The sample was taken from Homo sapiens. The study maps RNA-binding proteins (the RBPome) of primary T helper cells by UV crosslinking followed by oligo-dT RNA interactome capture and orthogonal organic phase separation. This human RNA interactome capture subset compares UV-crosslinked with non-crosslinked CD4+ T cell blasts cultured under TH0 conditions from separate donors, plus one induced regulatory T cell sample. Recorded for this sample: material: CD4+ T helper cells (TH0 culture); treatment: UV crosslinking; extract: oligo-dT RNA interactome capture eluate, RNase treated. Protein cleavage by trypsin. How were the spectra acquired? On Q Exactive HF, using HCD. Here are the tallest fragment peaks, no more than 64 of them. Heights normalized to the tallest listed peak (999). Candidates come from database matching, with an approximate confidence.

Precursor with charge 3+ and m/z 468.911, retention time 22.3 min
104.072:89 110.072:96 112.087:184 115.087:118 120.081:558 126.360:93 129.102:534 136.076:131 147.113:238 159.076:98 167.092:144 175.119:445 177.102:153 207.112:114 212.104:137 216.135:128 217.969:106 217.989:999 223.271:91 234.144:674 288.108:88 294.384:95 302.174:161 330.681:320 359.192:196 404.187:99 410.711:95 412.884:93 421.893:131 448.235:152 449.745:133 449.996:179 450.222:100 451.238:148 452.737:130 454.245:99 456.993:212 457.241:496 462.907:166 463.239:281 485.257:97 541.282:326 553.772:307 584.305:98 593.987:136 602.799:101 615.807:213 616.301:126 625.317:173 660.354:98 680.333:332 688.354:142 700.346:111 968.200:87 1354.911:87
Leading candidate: NR[Dimethyl]GAGGFGGGGGTRR
Estimated probability: 0.40
Marked peaks: 175.119 -> y1; 302.174 -> y6^2; 660.354 -> y7; 330.681 -> y7^2; 359.192 -> y8^2; 553.772 -> y13^2; 541.282 -> b6; 688.354 -> b7; 615.807 -> b14^2; 700.346 -> y8-NH3; 462.907 -> parent-H2O^3; 463.239 -> parent-NH3^3; 112.087 -> imm(R-NH3); 120.081 -> imm(F)